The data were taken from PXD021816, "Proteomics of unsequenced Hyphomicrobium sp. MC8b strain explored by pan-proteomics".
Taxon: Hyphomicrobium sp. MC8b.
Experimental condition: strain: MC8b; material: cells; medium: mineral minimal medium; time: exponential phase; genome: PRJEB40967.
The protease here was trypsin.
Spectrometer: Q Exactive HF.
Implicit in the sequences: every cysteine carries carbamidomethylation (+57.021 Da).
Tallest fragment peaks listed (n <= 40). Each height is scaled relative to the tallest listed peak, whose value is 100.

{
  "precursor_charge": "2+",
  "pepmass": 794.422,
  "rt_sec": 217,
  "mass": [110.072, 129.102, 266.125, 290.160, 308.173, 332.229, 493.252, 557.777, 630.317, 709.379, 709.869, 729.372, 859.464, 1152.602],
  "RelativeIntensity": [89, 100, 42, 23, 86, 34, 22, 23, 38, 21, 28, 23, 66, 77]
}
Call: AVHQGHVAAENAAGKK
ID confidence: 0.99
Modified residues: none; Elemental formula: C67H110N24O21; Theoretical neutral mass: 1586.8277 Da; Explained intensity: 96%; Order not fixed by the main ion series: A1-V2, A8-N11, G14-K16
Identified fragments:
ion	m/z
H immonium	110.072
y1-H2O+	129.102
internal-HQ	266.125
b3-H2O+	290.160
b3+	308.173
y3+	332.229
b5+	493.252
b11++	557.777
b6+	630.317
y14++	709.379
b7+	729.372
y9+	859.464
y12+	1152.602